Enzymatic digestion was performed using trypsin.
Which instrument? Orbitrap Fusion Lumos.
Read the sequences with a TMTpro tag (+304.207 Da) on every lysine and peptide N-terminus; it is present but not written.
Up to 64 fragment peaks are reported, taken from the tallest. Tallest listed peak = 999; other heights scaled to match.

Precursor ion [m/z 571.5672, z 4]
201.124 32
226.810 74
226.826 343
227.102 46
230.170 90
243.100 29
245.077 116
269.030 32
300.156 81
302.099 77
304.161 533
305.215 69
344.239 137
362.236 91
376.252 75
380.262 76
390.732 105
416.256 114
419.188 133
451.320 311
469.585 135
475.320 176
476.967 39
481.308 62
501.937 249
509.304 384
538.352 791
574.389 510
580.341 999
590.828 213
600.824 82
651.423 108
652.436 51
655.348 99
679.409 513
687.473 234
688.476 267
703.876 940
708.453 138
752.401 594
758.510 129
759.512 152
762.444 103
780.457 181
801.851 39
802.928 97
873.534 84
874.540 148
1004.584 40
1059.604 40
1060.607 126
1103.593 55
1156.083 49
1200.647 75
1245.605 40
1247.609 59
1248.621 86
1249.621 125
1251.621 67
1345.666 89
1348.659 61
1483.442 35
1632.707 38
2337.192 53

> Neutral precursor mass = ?
Evaluating 4 × (m/z − 1.00728) gives 2282.240 Da.

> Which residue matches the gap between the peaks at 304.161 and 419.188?
Gap of 115.027 observed, consistent with residue mass 115.027 for aspartate (D).

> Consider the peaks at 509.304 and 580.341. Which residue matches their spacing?
It works out to 71.037, which fits alanine (A) (residue mass 71.037).

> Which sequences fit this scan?
GFAVTPPELTKDDER (almost certain, 99%)

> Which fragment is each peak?
201.124 internal-VT
227.102 internal-PE
245.077 internal-DE
304.161 y2
305.215 intact tag
362.236 b1
419.188 y3
469.585 y9^3
481.308 a2
501.937 y10^3
509.304 b2
580.341 b3
590.828 y7^2
655.348 y8^2
679.409 b4
703.876 y9^2
752.401 y10^2
762.444 b5-18
780.457 b5
802.928 y11^2
Probable second peptide in the scan: AVVLADEGISK, charge 3, m/z 570.68; its peaks: y1 451.320, b2 475.320, y2 538.352, b3 574.389, b4 687.473, y4 708.453, b5 758.510, b6 873.534, b8 1059.604